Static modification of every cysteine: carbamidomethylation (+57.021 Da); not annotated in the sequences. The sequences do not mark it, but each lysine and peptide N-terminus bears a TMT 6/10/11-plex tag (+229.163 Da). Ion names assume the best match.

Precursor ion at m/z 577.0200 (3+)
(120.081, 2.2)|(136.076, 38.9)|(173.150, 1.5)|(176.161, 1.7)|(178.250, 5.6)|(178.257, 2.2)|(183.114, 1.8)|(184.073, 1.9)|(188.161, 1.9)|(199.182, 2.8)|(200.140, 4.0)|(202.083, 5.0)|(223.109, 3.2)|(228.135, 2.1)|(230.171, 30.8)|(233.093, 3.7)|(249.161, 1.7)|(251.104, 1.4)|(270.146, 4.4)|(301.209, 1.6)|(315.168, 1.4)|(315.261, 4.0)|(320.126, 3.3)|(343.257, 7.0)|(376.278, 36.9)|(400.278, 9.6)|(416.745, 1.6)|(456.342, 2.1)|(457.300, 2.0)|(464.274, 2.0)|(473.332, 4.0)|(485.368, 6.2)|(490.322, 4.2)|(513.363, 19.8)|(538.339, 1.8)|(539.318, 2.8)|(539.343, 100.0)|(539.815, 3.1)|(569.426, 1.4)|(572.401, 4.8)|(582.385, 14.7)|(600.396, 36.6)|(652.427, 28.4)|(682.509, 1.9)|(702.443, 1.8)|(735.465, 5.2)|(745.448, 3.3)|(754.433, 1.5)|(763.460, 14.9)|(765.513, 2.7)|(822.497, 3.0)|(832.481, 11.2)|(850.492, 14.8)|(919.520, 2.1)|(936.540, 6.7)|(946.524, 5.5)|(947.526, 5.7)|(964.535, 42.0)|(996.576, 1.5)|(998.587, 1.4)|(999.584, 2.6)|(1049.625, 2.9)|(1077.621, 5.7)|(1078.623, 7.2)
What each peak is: 539.343 y2; 964.535 b7; 136.076 Y immonium; 376.278 y1; 600.396 b4; 230.171 tag ion; 652.427 y3; 513.363 b3; 763.460 b5; 850.492 b6; 582.385 b4-H2O; 832.481 b6-H2O; 400.278 b2; 1078.623 b8 iso1; 343.257 b1; 936.540 a7; 485.368 a3; 1077.621 b8; 947.526 b7-H2O iso1; 946.524 b7-H2O; 735.465 a5; 202.083 SN internal; 572.401 a4; 315.261 a1; 200.140 NL-CO internal; 233.093 SY-H2O internal; 745.448 b5-H2O; 223.109 SY-CO internal; 822.497 a6; 1049.625 a8; 765.513 y4; 228.135 NL internal; 184.073 SN-H2O internal; 251.104 SY internal; 315.168 SNL internal
ID: LGLSYSNLIYK (99%)
Chemical formula: C76[13C]8H135N15[15N]2O21; Mass error: +8.9 ppm; Bond coverage: 10 of 10; Source protein: 2-isopropylmalate synthase (leuA, Q24PE3); Protein positions: 490-500; Taxon: Desulfitobacterium hafniense; Neutral mass: 1728.038 Da; Stretches of unproven order: none

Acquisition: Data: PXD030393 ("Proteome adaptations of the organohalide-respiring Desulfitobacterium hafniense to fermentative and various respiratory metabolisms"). Source organism: Desulfitobacterium hafniense DCB-2. Sample conditions: strain: DCB-2; material: cells; extract: OFF-Gel peptide fraction; fraction: 12. The protein sample was treated with trypsin for digestion. The instrument was Orbitrap Fusion Lumos, and the fragmentation method was HCD.